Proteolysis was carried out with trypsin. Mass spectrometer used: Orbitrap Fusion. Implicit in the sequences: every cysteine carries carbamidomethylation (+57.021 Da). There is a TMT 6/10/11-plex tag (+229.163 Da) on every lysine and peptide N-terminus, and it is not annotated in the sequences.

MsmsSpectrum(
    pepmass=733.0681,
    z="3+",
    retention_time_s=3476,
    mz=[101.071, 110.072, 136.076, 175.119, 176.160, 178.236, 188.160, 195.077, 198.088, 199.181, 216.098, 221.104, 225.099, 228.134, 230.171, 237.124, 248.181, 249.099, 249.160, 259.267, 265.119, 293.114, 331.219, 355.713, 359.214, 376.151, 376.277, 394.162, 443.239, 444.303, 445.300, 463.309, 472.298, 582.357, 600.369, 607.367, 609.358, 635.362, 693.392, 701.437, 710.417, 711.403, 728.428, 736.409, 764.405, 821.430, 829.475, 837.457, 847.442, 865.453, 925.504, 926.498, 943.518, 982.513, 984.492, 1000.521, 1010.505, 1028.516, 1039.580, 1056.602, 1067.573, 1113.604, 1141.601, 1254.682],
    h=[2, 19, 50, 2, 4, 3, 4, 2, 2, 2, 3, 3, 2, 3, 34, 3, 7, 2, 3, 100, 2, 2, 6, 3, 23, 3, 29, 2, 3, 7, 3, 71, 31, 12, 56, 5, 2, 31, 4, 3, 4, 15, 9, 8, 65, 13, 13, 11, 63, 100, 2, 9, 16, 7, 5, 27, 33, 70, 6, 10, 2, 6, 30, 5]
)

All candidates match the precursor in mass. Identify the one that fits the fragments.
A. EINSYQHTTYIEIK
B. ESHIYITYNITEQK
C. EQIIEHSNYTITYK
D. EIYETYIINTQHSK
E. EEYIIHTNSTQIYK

Result: D, EIYETYIINTQHSK. b and y ions with a match: 3 for A, 3 for B, 2 for C, 15 for D and 3 for E.

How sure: 99%
Peaks accounted for:
y1: 376.28
y2: 463.31
y3: 600.37
y4: 728.43
y5: 829.48
y6: 943.52
y7: 1056.60
b1: 359.21
b2: 472.30
b3: 635.36
b4: 764.41
b5: 865.45
b6: 1028.52
b7: 1141.60
b8: 1254.68
y2-H2O: 445.30
y3-H2O: 582.36
y4-H2O: 710.42
y4-NH3: 711.40
y4-H2O²⁺: 355.71
y6-H2O: 925.50
y6-NH3: 926.50
y7-NH3: 1039.58
b5-H2O: 847.44
b6-H2O: 1010.51
a1: 331.22
a2: 444.30
a3: 607.37
a4: 736.41
a5: 837.46
a6: 1000.52
a7: 1113.60
internal NT-H2O: 198.09
internal NT: 216.10
internal HS: 225.10
internal IN: 228.13
internal TY-CO: 237.12
internal TY: 265.12
internal YE: 293.11
internal YET-H2O: 376.15
internal YET: 394.16
imm(Q): 101.07
imm(H): 110.07
imm(Y): 136.08
tag ion: 230.17